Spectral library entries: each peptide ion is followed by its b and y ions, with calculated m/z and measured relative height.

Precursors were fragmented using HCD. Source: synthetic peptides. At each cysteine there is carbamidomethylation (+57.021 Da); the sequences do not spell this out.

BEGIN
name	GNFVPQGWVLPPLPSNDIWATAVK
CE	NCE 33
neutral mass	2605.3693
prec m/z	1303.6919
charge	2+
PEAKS
147.113	93 y_1+
172.072	179 b_2+
319.140	294 b_3+
675.382	119 y_6+
1201.621	280 y_11+
1508.811	999 y_14+
END

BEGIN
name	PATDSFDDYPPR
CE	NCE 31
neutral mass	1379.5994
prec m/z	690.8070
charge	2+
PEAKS
169.097	899 b_2+
175.119	448 y_1+
270.145	235 b_3+
272.172	101 y_2+
369.224	594 y_3+
385.172	289 b_4+
472.204	55 b_5+
532.288	999 y_4+
647.315	160 y_5+
734.299	18 b_7+
762.342	247 y_6+
849.326	74 b_8+
909.410	233 y_7+
996.442	506 y_8+
1109.442	12 b_10+
1111.469	380 y_9+
1212.517	610 y_10+
1283.554	483 y_11+
END

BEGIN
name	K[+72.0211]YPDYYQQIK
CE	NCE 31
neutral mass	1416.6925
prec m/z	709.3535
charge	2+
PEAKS
147.113	274 y_1+
260.197	48 y_2+
364.187	235 b_2+
370.169	6 b_5++
388.255	64 y_3+
461.239	21 b_3+
479.237	8 y_7++
516.314	68 y_4+
527.764	232 y_8++
679.377	80 y_5+
842.441	207 y_6+
957.468	46 y_7+
1030.452	12 b_7+
1054.520	999 y_8+
1217.584	32 y_9+
END

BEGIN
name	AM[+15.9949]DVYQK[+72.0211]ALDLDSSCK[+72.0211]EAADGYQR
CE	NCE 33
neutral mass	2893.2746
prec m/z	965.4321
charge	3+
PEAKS
175.119	290 y_1+
219.080	138 b_2+
303.178	189 y_2+
334.107	309 b_3+
433.175	205 b_4+
462.710	66 b_7++
466.241	68 y_3+
498.229	20 b_8++
523.262	999 y_4+
555.265	26 y_9++
596.238	84 b_5+
638.289	491 y_5+
709.326	550 y_6+
724.297	121 b_6+
780.363	869 y_7+
909.406	736 y_8+
924.413	153 b_7+
995.450	159 b_8+
1086.000	29 y_18++
1108.534	85 b_9+
1109.522	422 y_9+
1223.561	62 b_10+
1336.645	24 b_11+
END

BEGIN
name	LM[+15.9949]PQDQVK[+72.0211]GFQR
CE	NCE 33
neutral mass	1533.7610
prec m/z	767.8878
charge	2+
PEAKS
175.119	779 y_1+
261.127	60 b_2+
303.178	43 y_2+
507.267	154 y_4+
601.265	32 b_5+
637.828	476 y_10++
707.383	221 y_5+
806.452	110 y_6+
934.510	203 y_7+
1049.537	347 y_8+
1177.596	112 y_9+
1274.649	999 y_10+
END

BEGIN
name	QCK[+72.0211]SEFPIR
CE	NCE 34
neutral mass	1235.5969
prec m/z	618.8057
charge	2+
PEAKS
175.119	999 y_1+
288.203	133 y_2+
385.256	425 y_3+
532.324	430 y_4+
661.367	146 y_5+
748.399	612 y_6+
948.515	332 y_7+
END

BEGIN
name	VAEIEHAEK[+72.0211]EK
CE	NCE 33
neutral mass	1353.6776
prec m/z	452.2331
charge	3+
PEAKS
147.113	229 y_1+
171.113	334 b_2+
276.155	143 y_2+
300.155	22 b_3+
407.209	762 y_6++
471.730	239 y_7++
476.271	383 y_3+
528.272	340 y_8++
592.793	248 y_9++
605.314	381 y_4+
628.312	588 y_10++
676.351	999 y_5+
813.410	835 y_6+
942.453	550 y_7+
1055.537	191 y_8+
1184.579	9 y_9+
END

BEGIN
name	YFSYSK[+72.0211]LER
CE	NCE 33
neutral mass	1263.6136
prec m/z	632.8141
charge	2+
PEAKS
175.119	357 y_1+
304.162	22 y_2+
311.139	97 b_2+
398.171	29 b_3+
417.246	53 y_3+
617.362	41 y_4+
704.394	220 y_5+
867.457	215 y_6+
954.489	999 y_7+
1101.557	163 y_8+
END

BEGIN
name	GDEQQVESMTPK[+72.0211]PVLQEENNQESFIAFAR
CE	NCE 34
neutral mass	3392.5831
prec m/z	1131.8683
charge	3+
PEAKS
175.119	999 y_1+
246.156	222 y_2+
302.098	197 b_3+
393.224	270 y_3+
430.157	239 b_4+
464.262	788 y_4+
811.446	489 y_7+
940.489	347 y_8+
1068.547	319 y_9+
1182.590	436 y_10+
1296.633	292 y_11+
1425.676	202 y_12+
1465.672	205 b_25++
1795.861	248 y_15+
END